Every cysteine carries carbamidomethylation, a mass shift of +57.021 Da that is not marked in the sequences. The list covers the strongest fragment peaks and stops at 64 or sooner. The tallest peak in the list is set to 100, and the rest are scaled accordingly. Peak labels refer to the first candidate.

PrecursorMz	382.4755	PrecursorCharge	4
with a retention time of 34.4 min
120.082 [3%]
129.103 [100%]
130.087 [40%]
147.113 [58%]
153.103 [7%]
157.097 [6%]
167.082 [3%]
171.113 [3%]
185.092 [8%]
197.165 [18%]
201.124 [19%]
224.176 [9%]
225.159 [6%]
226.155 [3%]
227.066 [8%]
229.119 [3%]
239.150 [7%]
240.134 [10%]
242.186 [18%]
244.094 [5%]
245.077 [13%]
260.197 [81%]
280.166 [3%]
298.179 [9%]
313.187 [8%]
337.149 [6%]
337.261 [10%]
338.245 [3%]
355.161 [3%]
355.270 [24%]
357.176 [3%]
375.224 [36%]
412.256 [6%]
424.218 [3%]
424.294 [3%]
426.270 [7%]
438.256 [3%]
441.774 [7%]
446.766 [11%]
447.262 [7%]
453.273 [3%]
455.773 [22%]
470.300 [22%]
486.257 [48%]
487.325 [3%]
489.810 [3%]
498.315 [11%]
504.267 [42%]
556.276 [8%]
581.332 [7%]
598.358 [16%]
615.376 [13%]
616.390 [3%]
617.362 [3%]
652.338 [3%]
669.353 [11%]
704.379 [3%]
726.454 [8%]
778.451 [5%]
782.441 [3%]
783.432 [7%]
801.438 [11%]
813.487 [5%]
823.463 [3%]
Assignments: 147.113: y1 +K; 260.197: y2 +L; 375.224: y3 +D; 504.267: y4 +E; 704.379: y6 +SL; 801.438: y7 +P; 242.186: b2 +KL; 355.270: b3 +L; 470.300: b4 +D; 598.358: b5 +Q; 726.454: b6 +K; 412.256: b7^2 +P; 455.773: b8^2 +S; 129.103: y1-H2O; 130.087: y1-NH3; 486.257: y4-H2O; 783.432: y7-H2O; 224.176: b2-H2O; 225.159: b2-NH3; 337.261: b3-H2O; 338.245: b3-NH3; 453.273: b4-NH3; 581.332: b5-NH3; 446.766: b8-H2O^2; 447.262: b8-NH3^2; 157.097: int PS-CO; 167.082: int PS-H2O; 185.092: int PS; 201.124: int SL; 226.155: int KP; 227.066: int ED-H2O; 229.119: int LD; 244.094: int DQ; 245.077: int ED; 280.166: int PSL-H2O; 298.179: int PSL; 313.187: int KPS; 357.176: int LDQ; 426.270: int KPSL
Suggested sequence: KLLDQKPSLEDLK [very high]
PTMs: none
Theoretical neutral mass: 1525.8716 Da
Protein match: Probable E3 ubiquitin-protein ligase HERC6 (HERC6, Q8IVU3)
Observed mass: 1525.873 Da
Order taken from the database: K1-L2

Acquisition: The analysed material came from Homo sapiens. Proteolysis: trypsin. The experiment used HCD for fragmentation.